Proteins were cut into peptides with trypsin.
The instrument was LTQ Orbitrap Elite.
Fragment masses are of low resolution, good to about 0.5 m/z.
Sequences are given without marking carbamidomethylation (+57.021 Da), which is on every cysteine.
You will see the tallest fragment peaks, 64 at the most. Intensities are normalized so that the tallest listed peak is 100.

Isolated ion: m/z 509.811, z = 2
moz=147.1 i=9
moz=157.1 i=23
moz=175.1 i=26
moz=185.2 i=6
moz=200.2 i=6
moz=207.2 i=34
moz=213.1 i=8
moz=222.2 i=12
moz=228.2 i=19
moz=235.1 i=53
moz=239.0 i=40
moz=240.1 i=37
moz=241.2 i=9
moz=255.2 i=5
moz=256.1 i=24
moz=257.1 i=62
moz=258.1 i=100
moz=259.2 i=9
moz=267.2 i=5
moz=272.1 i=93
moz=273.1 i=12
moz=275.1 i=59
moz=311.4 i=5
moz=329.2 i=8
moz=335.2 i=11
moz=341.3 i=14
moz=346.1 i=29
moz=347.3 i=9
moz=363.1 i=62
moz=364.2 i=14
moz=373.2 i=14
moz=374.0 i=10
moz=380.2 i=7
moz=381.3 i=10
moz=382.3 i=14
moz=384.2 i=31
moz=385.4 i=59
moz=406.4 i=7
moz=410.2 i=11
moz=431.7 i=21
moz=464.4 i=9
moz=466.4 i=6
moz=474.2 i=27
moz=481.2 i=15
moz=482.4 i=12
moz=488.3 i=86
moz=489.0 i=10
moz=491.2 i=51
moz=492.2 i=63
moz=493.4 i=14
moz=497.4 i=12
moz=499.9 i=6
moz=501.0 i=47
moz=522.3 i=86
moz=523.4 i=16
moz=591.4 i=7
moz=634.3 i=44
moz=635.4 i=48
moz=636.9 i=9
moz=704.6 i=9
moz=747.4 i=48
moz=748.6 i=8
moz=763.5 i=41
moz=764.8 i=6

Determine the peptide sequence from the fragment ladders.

Since the precursor at m/z 509.811 has charge 2+, its neutral mass is 1017.607 Da.

y ions: C-terminus first, starting mass water plus a proton (19.018):
y1 175.1: +156.1 = R
y2 272.1: +97.0 = P
y3 385.4: +113.3 = L/I
y4 522.3: +136.9 = H
y5 635.4: +113.1 = L/I
y6 763.5: +128.1 = K/Q
Gap between the last y ion and the whole peptide (MH+): 255.1 = tentatively R + V, order unknown

b ladder from the N-terminus, baseline proton = 1.007:
b 157.1: +156.1 = tentatively R, or G + V, order unknown
b 256.1: +99.0 = V
b 384.2: +128.1 = K/Q
b 497.4: +113.2 = L/I
b 634.3: +136.9 = H
b 747.4: +113.1 = L/I
Going from the last b ion to the whole peptide (MH+ minus water): 253.2 = tentatively P + R, order unknown

Together the steps give (156.1 Da)V(K/Q)LHLPR, with each open stretch written as its mass. L stands for leucine or isoleucine, which have the same mass.

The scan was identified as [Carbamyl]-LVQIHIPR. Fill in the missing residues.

[Carbamyl]-L weighs 156.090, for the gap of 156.1.
Whole peptide: calculated 1017.608 Da, measured 1017.607.

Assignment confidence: probable, 90%
Assignments: {"y2": 272.1, "y4": 522.3, "y3": 385.4, "y5": 635.4, "b6": 747.4, "parent-H2O 2+": 501.0, "b5": 634.3, "y6": 763.5, "b3": 384.2, "y1": 175.1, "b2": 256.1, "b1": 157.1, "a2": 228.2, "y4 iso1": 523.4, "y6 2+": 382.3, "b4": 497.4, "b6 iso1": 748.6, "y2-NH3": 255.2}